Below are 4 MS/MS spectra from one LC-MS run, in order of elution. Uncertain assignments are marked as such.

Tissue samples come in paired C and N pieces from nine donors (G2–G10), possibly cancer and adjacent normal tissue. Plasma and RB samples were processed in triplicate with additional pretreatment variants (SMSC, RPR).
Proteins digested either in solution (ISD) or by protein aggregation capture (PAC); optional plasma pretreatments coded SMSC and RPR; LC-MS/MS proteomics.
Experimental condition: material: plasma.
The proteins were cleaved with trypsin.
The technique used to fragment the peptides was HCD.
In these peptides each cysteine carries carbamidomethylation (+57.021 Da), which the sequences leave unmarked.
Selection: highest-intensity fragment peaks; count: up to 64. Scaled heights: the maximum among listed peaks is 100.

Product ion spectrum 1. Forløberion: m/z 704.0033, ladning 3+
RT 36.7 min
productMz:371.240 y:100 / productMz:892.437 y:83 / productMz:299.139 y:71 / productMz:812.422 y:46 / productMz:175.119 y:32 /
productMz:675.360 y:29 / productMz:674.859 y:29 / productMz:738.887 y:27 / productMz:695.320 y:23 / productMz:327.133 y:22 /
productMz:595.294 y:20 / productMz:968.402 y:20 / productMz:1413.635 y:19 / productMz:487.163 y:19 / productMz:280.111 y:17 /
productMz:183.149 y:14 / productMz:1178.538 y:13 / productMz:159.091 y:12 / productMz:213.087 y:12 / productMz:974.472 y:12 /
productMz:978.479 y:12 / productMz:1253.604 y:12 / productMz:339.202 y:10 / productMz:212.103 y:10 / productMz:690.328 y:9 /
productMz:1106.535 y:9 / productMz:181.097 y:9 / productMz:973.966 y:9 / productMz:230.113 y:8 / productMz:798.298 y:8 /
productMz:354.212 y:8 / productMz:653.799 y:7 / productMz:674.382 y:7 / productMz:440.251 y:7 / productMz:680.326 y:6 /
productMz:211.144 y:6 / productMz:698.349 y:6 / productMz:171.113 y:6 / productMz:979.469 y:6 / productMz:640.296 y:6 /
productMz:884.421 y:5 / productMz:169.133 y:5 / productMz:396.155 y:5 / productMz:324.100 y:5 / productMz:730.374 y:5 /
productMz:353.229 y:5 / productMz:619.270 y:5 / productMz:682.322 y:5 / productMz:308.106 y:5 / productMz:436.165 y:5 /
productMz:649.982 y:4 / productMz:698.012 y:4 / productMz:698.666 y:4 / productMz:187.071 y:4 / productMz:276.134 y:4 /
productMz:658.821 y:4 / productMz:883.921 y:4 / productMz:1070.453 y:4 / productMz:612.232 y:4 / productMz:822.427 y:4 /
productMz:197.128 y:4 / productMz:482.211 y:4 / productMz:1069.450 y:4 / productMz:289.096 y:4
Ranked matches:
  YYCFQGNQFLRFDPVR (probable)
Labelled peaks:
productMz:371.240 y:100 label:y3 / productMz:892.437 y:83 label:y14(2+) / productMz:299.139 y:71 label:a2 / productMz:812.422 y:46 label:y13(2+) / productMz:175.119 y:32 label:y1 /
productMz:675.360 y:29 label:y11(2+) 13C / productMz:674.859 y:29 label:y11(2+) / productMz:738.887 y:27 label:y12(2+) / productMz:695.320 y:23 label:unknown / productMz:327.133 y:22 label:b2 /
productMz:595.294 y:20 label:y14(3+) / productMz:968.402 y:20 label:unknown / productMz:1413.635 y:19 label:unknown / productMz:487.163 y:19 label:b3 / productMz:280.111 y:17 label:internal CF-CO /
productMz:183.149 y:14 label:unknown / productMz:1178.538 y:13 label:unknown / productMz:159.091 y:12 label:unknown / productMz:213.087 y:12 label:internal DP / productMz:974.472 y:12 label:y15(2+) 13C /
productMz:978.479 y:12 label:unknown / productMz:1253.604 y:12 label:unknown / productMz:339.202 y:10 label:unknown / productMz:212.103 y:10 label:unknown / productMz:690.328 y:9 label:unknown /
productMz:1106.535 y:9 label:unknown / productMz:181.097 y:9 label:unknown / productMz:973.966 y:9 label:y15(2+) / productMz:230.113 y:8 label:unknown / productMz:798.298 y:8 label:unknown /
productMz:354.212 y:8 label:y3-NH3 / productMz:653.799 y:7 label:unknown / productMz:674.382 y:7 label:unknown / productMz:440.251 y:7 label:unknown / productMz:680.326 y:6 label:unknown /
productMz:211.144 y:6 label:unknown / productMz:698.349 y:6 label:unknown / productMz:171.113 y:6 label:unknown / productMz:979.469 y:6 label:unknown / productMz:640.296 y:6 label:unknown /
productMz:884.421 y:5 label:y14-NH3(2+) 13C / productMz:169.133 y:5 label:internal PV-CO / productMz:396.155 y:5 label:unknown / productMz:324.100 y:5 label:internal YC / productMz:730.374 y:5 label:y12-NH3(2+) /
productMz:353.229 y:5 label:y3-H2O / productMz:619.270 y:5 label:unknown / productMz:682.322 y:5 label:unknown / productMz:308.106 y:5 label:internal CF / productMz:436.165 y:5 label:internal CFQ /
productMz:649.982 y:4 label:unknown / productMz:698.012 y:4 label:unknown / productMz:698.666 y:4 label:unknown / productMz:187.071 y:4 label:unknown / productMz:276.134 y:4 label:internal FQ /
productMz:658.821 y:4 label:unknown / productMz:883.921 y:4 label:y14-NH3(2+) / productMz:1070.453 y:4 label:unknown / productMz:612.232 y:4 label:unknown / productMz:822.427 y:4 label:unknown /
productMz:197.128 y:4 label:internal PV / productMz:482.211 y:4 label:unknown / productMz:1069.450 y:4 label:unknown / productMz:289.096 y:4 label:unknown

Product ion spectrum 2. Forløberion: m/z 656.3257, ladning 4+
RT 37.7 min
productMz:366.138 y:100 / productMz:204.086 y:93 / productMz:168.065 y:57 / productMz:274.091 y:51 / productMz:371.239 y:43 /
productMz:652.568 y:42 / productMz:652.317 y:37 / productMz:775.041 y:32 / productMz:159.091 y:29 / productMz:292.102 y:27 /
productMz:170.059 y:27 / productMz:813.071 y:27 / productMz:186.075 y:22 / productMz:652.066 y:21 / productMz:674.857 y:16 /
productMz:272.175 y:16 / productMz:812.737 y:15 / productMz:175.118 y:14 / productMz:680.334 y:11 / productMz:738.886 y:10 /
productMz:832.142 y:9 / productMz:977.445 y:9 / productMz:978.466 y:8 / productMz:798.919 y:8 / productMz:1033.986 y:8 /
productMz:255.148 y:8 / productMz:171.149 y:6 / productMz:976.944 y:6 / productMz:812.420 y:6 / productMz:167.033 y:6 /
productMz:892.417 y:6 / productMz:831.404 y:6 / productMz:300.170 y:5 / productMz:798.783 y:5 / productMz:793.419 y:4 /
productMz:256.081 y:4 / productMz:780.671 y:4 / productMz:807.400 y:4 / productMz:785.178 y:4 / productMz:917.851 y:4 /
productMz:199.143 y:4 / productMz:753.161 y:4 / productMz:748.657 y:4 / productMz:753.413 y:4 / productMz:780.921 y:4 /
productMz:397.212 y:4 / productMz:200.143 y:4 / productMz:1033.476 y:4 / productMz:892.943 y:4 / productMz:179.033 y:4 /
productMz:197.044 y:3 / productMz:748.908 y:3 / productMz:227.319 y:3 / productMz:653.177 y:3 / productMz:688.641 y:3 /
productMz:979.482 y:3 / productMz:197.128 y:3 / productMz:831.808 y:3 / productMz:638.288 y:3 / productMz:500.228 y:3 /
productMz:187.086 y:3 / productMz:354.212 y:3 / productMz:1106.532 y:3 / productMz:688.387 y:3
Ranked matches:
  WLGRYYCFQGNQFLRFDPVR (probable)
Labelled peaks:
productMz:366.138 y:100 label:unknown / productMz:204.086 y:93 label:unknown / productMz:168.065 y:57 label:unknown / productMz:274.091 y:51 label:unknown / productMz:371.239 y:43 label:y3 /
productMz:652.568 y:42 label:precursor-NH3(4+) 13C2 / productMz:652.317 y:37 label:precursor-NH3(4+) 13C / productMz:775.041 y:32 label:y18(3+) / productMz:159.091 y:29 label:Imm-W / productMz:292.102 y:27 label:unknown /
productMz:170.059 y:27 label:unknown / productMz:813.071 y:27 label:y19(3+) 13C / productMz:186.075 y:22 label:unknown / productMz:652.066 y:21 label:precursor-NH3(4+) / productMz:674.857 y:16 label:y11(2+) /
productMz:272.175 y:16 label:a2 / productMz:812.737 y:15 label:y19(3+) / productMz:175.118 y:14 label:y1 / productMz:680.334 y:11 label:unknown / productMz:738.886 y:10 label:y12(2+) /
productMz:832.142 y:9 label:unknown / productMz:977.445 y:9 label:unknown / productMz:978.466 y:8 label:unknown / productMz:798.919 y:8 label:unknown / productMz:1033.986 y:8 label:unknown /
productMz:255.148 y:8 label:unknown / productMz:171.149 y:6 label:unknown / productMz:976.944 y:6 label:unknown / productMz:812.420 y:6 label:y13(2+) / productMz:167.033 y:6 label:unknown /
productMz:892.417 y:6 label:unknown / productMz:831.404 y:6 label:unknown / productMz:300.170 y:5 label:b2 / productMz:798.783 y:5 label:unknown / productMz:793.419 y:4 label:unknown /
productMz:256.081 y:4 label:unknown / productMz:780.671 y:4 label:unknown / productMz:807.400 y:4 label:unknown / productMz:785.178 y:4 label:unknown / productMz:917.851 y:4 label:unknown /
productMz:199.143 y:4 label:unknown / productMz:753.161 y:4 label:unknown / productMz:748.657 y:4 label:unknown / productMz:753.413 y:4 label:unknown / productMz:780.921 y:4 label:unknown /
productMz:397.212 y:4 label:unknown / productMz:200.143 y:4 label:unknown / productMz:1033.476 y:4 label:unknown / productMz:892.943 y:4 label:unknown / productMz:179.033 y:4 label:unknown /
productMz:197.044 y:3 label:unknown / productMz:748.908 y:3 label:unknown / productMz:227.319 y:3 label:unknown / productMz:653.177 y:3 label:unknown / productMz:688.641 y:3 label:unknown /
productMz:979.482 y:3 label:unknown / productMz:197.128 y:3 label:unknown / productMz:831.808 y:3 label:unknown / productMz:638.288 y:3 label:unknown / productMz:500.228 y:3 label:b7(2+) /
productMz:187.086 y:3 label:unknown / productMz:354.212 y:3 label:y3-NH3 / productMz:1106.532 y:3 label:unknown / productMz:688.387 y:3 label:unknown

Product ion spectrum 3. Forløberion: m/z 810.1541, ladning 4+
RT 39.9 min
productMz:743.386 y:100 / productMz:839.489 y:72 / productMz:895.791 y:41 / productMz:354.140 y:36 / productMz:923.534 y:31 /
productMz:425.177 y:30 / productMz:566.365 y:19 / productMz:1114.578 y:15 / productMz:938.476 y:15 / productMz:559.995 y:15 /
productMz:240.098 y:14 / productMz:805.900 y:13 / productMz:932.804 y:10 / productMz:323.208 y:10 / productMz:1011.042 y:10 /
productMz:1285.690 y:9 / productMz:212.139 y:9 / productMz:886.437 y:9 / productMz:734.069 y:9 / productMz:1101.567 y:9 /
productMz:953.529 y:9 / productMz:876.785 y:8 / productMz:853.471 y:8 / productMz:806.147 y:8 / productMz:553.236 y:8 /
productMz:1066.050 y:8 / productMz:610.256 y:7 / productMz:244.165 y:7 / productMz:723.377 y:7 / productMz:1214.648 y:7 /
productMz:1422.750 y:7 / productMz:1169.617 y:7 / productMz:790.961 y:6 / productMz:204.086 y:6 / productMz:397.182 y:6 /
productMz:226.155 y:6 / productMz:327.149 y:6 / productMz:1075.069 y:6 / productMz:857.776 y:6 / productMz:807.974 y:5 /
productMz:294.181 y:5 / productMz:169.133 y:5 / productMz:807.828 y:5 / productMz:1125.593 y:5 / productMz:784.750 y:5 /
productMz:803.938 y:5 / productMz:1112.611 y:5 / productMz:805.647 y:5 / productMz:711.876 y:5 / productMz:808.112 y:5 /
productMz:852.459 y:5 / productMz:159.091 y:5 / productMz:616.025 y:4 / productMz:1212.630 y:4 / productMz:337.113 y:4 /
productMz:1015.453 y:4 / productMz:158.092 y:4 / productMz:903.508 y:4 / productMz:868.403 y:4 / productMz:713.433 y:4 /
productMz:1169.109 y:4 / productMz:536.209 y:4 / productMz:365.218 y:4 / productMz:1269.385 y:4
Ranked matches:
  (pyro)-QQNAQGGFSSTQDTVVALHALSKYGAATFTR (confident)
Labelled peaks:
productMz:743.386 y:100 label:unknown / productMz:839.489 y:72 label:unknown / productMz:895.791 y:41 label:y26(3+) / productMz:354.140 y:36 label:b3 / productMz:923.534 y:31 label:unknown /
productMz:425.177 y:30 label:b4 / productMz:566.365 y:19 label:unknown / productMz:1114.578 y:15 label:unknown / productMz:938.476 y:15 label:y27(3+) / productMz:559.995 y:15 label:unknown /
productMz:240.098 y:14 label:b2 / productMz:805.900 y:13 label:precursor-NH3(4+) / productMz:932.804 y:10 label:unknown / productMz:323.208 y:10 label:unknown / productMz:1011.042 y:10 label:y19(2+) /
productMz:1285.690 y:9 label:y12 / productMz:212.139 y:9 label:unknown / productMz:886.437 y:9 label:y8 / productMz:734.069 y:9 label:unknown / productMz:1101.567 y:9 label:y10 /
productMz:953.529 y:9 label:y18(2+) / productMz:876.785 y:8 label:y25(3+) / productMz:853.471 y:8 label:y16(2+) / productMz:806.147 y:8 label:precursor-NH3(4+) 13C / productMz:553.236 y:8 label:b5 /
productMz:1066.050 y:8 label:unknown / productMz:610.256 y:7 label:b6 / productMz:244.165 y:7 label:unknown / productMz:723.377 y:7 label:y7 / productMz:1214.648 y:7 label:y11 /
productMz:1422.750 y:7 label:y13 / productMz:1169.617 y:7 label:y22(2+) 13C / productMz:790.961 y:6 label:unknown / productMz:204.086 y:6 label:unknown / productMz:397.182 y:6 label:a4 /
productMz:226.155 y:6 label:unknown / productMz:327.149 y:6 label:unknown / productMz:1075.069 y:6 label:y20(2+) / productMz:857.776 y:6 label:y24(3+) / productMz:807.974 y:5 label:unknown /
productMz:294.181 y:5 label:unknown / productMz:169.133 y:5 label:unknown / productMz:807.828 y:5 label:unknown / productMz:1125.593 y:5 label:y21(2+) / productMz:784.750 y:5 label:unknown /
productMz:803.938 y:5 label:y15(2+) / productMz:1112.611 y:5 label:unknown / productMz:805.647 y:5 label:precursor-H2O(4+) / productMz:711.876 y:5 label:y13(2+) / productMz:808.112 y:5 label:unknown /
productMz:852.459 y:5 label:unknown / productMz:159.091 y:5 label:unknown / productMz:616.025 y:4 label:unknown / productMz:1212.630 y:4 label:y23(2+) / productMz:337.113 y:4 label:b3-NH3 /
productMz:1015.453 y:4 label:unknown / productMz:158.092 y:4 label:y1-NH3 / productMz:903.508 y:4 label:unknown / productMz:868.403 y:4 label:unknown / productMz:713.433 y:4 label:unknown /
productMz:1169.109 y:4 label:y22(2+) / productMz:536.209 y:4 label:b5-NH3 / productMz:365.218 y:4 label:unknown / productMz:1269.385 y:4 label:unknown

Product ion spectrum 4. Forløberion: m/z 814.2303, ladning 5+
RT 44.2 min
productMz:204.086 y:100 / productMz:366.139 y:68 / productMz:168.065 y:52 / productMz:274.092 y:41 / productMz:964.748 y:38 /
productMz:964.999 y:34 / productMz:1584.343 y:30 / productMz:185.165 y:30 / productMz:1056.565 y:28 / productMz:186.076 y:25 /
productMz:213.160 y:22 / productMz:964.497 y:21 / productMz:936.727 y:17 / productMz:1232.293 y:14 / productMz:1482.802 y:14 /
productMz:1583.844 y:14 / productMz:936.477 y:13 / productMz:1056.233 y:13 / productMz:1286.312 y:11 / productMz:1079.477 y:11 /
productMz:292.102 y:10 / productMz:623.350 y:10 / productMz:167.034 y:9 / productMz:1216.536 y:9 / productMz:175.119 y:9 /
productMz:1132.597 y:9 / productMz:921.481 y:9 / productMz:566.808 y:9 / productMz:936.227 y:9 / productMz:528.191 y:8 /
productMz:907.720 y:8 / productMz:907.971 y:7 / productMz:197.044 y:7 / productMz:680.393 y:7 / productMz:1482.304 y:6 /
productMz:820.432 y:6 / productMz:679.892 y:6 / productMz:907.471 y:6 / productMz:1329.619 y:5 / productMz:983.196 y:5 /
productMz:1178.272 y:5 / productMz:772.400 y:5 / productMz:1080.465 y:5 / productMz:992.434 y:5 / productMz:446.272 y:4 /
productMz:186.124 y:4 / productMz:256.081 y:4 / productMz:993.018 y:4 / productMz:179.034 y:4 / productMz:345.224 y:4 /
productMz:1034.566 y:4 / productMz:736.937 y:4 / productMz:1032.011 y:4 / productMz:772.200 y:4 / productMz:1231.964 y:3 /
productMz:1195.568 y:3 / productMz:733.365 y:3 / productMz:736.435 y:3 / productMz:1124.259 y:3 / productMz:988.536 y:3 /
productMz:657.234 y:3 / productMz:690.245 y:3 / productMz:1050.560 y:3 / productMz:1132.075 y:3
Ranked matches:
  VLLDGVQNPRAEDLVGKSLYVSATVILHSGSDMVQAER (possible)
Labelled peaks:
productMz:204.086 y:100 label:unknown / productMz:366.139 y:68 label:unknown / productMz:168.065 y:52 label:unknown / productMz:274.092 y:41 label:unknown / productMz:964.748 y:38 label:unknown /
productMz:964.999 y:34 label:unknown / productMz:1584.343 y:30 label:unknown / productMz:185.165 y:30 label:a2 / productMz:1056.565 y:28 label:unknown / productMz:186.076 y:25 label:unknown /
productMz:213.160 y:22 label:b2 / productMz:964.497 y:21 label:unknown / productMz:936.727 y:17 label:unknown / productMz:1232.293 y:14 label:unknown / productMz:1482.802 y:14 label:unknown /
productMz:1583.844 y:14 label:unknown / productMz:936.477 y:13 label:unknown / productMz:1056.233 y:13 label:unknown / productMz:1286.312 y:11 label:unknown / productMz:1079.477 y:11 label:y10 /
productMz:292.102 y:10 label:unknown / productMz:623.350 y:10 label:unknown / productMz:167.034 y:9 label:unknown / productMz:1216.536 y:9 label:y11 / productMz:175.119 y:9 label:y1 /
productMz:1132.597 y:9 label:unknown / productMz:921.481 y:9 label:unknown / productMz:566.808 y:9 label:unknown / productMz:936.227 y:9 label:unknown / productMz:528.191 y:8 label:unknown /
productMz:907.720 y:8 label:unknown / productMz:907.971 y:7 label:unknown / productMz:197.044 y:7 label:unknown / productMz:680.393 y:7 label:unknown / productMz:1482.304 y:6 label:unknown /
productMz:820.432 y:6 label:unknown / productMz:679.892 y:6 label:unknown / productMz:907.471 y:6 label:unknown / productMz:1329.619 y:5 label:y12 / productMz:983.196 y:5 label:unknown /
productMz:1178.272 y:5 label:unknown / productMz:772.400 y:5 label:unknown / productMz:1080.465 y:5 label:unknown / productMz:992.434 y:5 label:unknown / productMz:446.272 y:4 label:unknown /
productMz:186.124 y:4 label:unknown / productMz:256.081 y:4 label:unknown / productMz:993.018 y:4 label:unknown / productMz:179.034 y:4 label:unknown / productMz:345.224 y:4 label:unknown /
productMz:1034.566 y:4 label:unknown / productMz:736.937 y:4 label:unknown / productMz:1032.011 y:4 label:y19(2+) / productMz:772.200 y:4 label:unknown / productMz:1231.964 y:3 label:unknown /
productMz:1195.568 y:3 label:unknown / productMz:733.365 y:3 label:y6 / productMz:736.435 y:3 label:unknown / productMz:1124.259 y:3 label:unknown / productMz:988.536 y:3 label:unknown /
productMz:657.234 y:3 label:unknown / productMz:690.245 y:3 label:unknown / productMz:1050.560 y:3 label:unknown / productMz:1132.075 y:3 label:y21(2+)